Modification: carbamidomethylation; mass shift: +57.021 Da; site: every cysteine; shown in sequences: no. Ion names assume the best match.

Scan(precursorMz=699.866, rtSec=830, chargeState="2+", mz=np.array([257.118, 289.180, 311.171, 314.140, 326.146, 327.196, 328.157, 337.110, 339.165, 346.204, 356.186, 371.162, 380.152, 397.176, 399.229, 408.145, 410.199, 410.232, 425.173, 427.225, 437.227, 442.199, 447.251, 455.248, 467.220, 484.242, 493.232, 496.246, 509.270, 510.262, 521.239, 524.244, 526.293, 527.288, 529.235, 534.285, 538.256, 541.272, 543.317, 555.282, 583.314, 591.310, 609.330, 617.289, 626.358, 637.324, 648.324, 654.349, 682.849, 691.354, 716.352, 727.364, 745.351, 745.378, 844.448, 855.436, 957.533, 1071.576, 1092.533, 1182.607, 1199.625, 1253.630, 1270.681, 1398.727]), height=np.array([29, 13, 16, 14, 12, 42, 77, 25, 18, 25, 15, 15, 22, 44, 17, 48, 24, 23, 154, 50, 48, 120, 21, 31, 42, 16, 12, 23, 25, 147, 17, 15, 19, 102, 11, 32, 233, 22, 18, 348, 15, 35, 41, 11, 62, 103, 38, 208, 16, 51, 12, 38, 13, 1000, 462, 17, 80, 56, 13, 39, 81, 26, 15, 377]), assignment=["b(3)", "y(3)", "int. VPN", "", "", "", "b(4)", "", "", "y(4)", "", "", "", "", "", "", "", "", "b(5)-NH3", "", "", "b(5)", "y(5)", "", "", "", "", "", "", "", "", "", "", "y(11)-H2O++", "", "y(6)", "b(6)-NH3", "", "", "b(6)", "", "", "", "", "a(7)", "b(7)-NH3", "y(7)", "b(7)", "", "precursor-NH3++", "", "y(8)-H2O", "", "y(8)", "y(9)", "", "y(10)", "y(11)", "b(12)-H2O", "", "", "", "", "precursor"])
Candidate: (carb)-AAAANIVPNSTGAAK (prob. 0.60)
Measured neutral mass: 1397.717 Da

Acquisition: Enzymatic digestion was performed using trypsin.